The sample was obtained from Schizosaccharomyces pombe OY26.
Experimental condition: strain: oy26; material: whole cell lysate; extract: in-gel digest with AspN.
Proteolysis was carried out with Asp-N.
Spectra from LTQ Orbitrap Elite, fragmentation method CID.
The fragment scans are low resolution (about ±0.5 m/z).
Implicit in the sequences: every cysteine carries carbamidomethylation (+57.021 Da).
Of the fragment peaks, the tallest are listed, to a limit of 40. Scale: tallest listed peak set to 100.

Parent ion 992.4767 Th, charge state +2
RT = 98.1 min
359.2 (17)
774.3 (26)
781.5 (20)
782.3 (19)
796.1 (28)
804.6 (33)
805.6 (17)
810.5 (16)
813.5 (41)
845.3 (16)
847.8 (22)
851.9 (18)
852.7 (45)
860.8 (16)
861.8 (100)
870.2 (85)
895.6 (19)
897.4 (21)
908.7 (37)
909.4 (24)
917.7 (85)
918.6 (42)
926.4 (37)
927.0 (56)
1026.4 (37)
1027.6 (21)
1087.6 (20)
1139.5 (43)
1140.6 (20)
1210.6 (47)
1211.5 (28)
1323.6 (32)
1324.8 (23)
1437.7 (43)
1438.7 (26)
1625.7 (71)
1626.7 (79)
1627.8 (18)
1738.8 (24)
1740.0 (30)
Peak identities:
b16 M+1	1626.7
b16	1625.7
y11	1210.6
b14	1437.7
y10	1139.5
b16++	813.5
b18++	926.4
y9	1026.4
b13	1323.6
b17 M+1	1740.0
y11 M+1	1211.5
b8	774.3
b14 M+1	1438.7
b17	1738.8
b13 M+1	1324.8
y8	897.4
y9 M+1	1027.6
y10 M+1	1140.6
b11	1087.6
y3	359.2
b9	845.3
Peptide matches:
* DSVESANAAIEHVNGMLLN: firm, 99%
PTMs: none | Molecular formula: C82H134N24O31S | Theoretical neutral mass: 1982.9368 Da | Intensity explained: 50% | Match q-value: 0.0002 | Source protein: Polyadenylate-binding protein, cytoplasmic and nuclear (pab1, P31209) | Position in protein: 216-234 | Taxon: Schizosaccharomyces pombe | Order not fixed by the main ion series: D1-A8, H12-V13, G15-M16